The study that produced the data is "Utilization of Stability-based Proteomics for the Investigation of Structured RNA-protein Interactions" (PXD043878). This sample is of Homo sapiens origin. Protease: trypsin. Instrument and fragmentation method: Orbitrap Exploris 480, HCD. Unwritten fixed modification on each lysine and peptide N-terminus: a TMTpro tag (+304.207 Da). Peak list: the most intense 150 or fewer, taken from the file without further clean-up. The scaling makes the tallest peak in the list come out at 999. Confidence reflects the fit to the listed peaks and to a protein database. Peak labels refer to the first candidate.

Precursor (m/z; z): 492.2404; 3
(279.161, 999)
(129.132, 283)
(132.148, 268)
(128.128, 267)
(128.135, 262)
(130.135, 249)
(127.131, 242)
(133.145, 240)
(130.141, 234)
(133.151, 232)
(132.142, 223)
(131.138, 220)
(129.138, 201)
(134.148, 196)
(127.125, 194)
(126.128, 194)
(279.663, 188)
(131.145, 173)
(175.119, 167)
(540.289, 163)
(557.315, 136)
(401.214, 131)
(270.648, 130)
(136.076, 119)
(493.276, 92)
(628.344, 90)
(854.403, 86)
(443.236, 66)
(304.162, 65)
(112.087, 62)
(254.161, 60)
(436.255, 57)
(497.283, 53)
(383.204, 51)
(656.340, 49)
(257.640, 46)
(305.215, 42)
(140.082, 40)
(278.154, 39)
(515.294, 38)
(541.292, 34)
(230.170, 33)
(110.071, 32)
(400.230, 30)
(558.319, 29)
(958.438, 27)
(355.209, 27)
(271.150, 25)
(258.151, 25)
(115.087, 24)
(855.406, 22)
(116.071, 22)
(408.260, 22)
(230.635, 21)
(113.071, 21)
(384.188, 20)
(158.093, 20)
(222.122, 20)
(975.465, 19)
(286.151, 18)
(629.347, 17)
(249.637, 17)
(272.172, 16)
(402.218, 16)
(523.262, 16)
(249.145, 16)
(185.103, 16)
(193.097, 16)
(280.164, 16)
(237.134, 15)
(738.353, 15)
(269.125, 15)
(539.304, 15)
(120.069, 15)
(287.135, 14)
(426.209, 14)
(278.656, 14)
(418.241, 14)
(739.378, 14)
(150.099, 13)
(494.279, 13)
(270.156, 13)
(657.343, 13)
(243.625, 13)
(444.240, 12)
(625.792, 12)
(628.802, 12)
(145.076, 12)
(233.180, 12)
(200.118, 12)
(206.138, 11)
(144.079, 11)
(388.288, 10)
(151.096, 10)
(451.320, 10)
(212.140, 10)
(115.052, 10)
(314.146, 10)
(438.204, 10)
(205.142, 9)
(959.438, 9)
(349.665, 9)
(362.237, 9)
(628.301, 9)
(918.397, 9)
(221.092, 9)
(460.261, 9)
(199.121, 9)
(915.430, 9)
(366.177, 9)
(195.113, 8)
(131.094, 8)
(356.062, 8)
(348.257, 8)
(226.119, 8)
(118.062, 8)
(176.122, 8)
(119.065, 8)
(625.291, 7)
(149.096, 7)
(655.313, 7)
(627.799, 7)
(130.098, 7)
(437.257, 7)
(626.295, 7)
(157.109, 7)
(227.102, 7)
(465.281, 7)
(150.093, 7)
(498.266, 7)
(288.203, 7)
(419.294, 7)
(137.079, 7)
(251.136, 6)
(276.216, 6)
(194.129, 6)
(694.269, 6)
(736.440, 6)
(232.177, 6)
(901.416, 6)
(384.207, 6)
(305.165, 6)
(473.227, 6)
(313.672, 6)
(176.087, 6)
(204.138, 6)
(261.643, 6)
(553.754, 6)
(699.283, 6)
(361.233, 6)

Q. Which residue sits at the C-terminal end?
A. Arginine, written R.

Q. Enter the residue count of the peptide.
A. Residues: 9.

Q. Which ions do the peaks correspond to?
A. y1 +R 175.12, y2 +E 304.16, y3 +R 460.26, y3^2+ 230.64, y4 +P 557.32, y4^2+ 279.16, b1 +M 436.26, b3 +GY 656.34, b5 +M[+15.9949]D 918.40, y1-18 157.11, y1-17 158.09, y2-18 286.15, y2-17 287.14, y3-17 443.24, y3-17^2+ 222.12, y4-18 539.30, y4-17 540.29, y4-18^2+ 270.16, y4-17^2+ 270.65, y5-17 655.31, y8-64 975.47, b4-64 739.38, b5-64 854.40, a1 408.26, a2 465.28, a3 628.34, internal GY-28 193.10, internal GY 221.09, internal PR 254.16, internal PRE 383.20, immonium R-17 112.09, immonium Y 136.08, cleaved tag 305.22, reporter 126.13, reporter 127.13, reporter 127.13, reporter 128.13, reporter 128.14, reporter 129.13, reporter 129.14, reporter 130.14, reporter 130.14, reporter 131.14, reporter 131.15, reporter 132.14, reporter 132.15, reporter 133.15, reporter 133.15, reporter 134.15, immonium Y isotope 137.08, y1 isotope 176.12, y4-17^2+ isotope 271.15, y4^2+ isotope 279.66, y4^2+ 2nd isotope 280.16, y2 isotope 305.17, internal PRE isotope 384.21, b1 isotope 437.26, y3-17 isotope 444.24, y4-17 isotope 541.29, y4 isotope 558.32, a3 isotope 629.35, b3 isotope 657.34, b5-64 isotope 855.41

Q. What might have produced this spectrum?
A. MGYM[+15.9949]DPRER
Assignment confidence: 99%
Competing matches: none found

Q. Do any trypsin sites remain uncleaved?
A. Missed cleavages: 1; C-terminal to R7.

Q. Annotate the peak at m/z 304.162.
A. The identity of the m/z 304.162 peak is y2: the last 2 residues (ER), charge 1+.

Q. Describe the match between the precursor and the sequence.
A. Calculated m/z: 492.2416; error: -2.4 ppm.